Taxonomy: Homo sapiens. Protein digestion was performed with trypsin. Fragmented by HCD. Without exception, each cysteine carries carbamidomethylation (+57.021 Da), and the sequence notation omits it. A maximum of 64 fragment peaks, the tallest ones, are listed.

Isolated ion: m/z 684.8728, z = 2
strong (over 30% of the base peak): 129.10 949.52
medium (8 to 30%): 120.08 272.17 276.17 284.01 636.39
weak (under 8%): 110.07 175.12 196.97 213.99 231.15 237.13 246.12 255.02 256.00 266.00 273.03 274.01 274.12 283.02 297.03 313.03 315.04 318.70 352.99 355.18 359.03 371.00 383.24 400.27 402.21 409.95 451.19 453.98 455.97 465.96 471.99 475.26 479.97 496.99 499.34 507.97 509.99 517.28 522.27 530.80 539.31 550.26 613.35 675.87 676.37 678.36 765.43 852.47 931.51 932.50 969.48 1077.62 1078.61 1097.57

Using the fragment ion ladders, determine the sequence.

In neutral form, the 2+ precursor at m/z 684.8728 has a mass of 1367.731 Da.

Beginning at water plus a proton (19.018), read the y ions from the C-terminus:
y1 175.12: +156.10 = R
y2 272.17: +97.05 = P
y3 400.27: +128.10 = K
y4 499.34: +99.07 = V
y5 636.39: +137.05 = H
y6 765.43: +129.04 = E
y7 852.47: +87.04 = S
y8 949.52: +97.05 = P
y9 1077.62: +128.10 = K
The last y ion falls 291.12 short of MH+, which corresponds to tentatively Q + Y, order unknown

b series (read from the N-terminus; start 1.007, a proton):
b 517.28: +516.27 = an unread stretch
b 969.48: +452.20 = an unread stretch
b 1097.57: +128.09 = K
Last b ion to MH+ minus water: 253.16 = tentatively P + R, order unknown

Sequence with mass gaps: <291.12>KPSEHVKPR.

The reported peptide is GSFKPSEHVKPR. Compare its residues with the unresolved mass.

The gap of 291.12 is GSF, calculated 291.122.
Whole peptide: calculated 1367.731 Da, measured 1367.731.

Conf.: near certain, 99%
Labelled peaks: 175.12 is y(1); 272.17 is y(2); 400.27 is y(3); 499.34 is y(4); 636.39 is y(5); 765.43 is y(6); 852.47 is y(7); 949.52 is y(8); 475.26 is y(8)++; 1077.62 is y(9); 539.31 is y(9)++; 517.28 is b(5); 969.48 is b(9); 1097.57 is b(10); 383.24 is y(3)-NH3; 931.51 is y(8)-H2O; 932.50 is y(8)-NH3; 530.80 is y(9)-NH3++; 274.12 is b(3)-H2O; 402.21 is b(4)-H2O; 675.87 is p-H2O++; 237.13 is int. HV; 276.17 is int. FK; 451.19 is int. PSEH; 550.26 is int. PSEHV; 678.36 is int. PSEHVK; 110.07 is Imm-H; 120.08 is Imm-F; 676.37 is p-H2O++ isotope; 1078.61 is y(9) isotope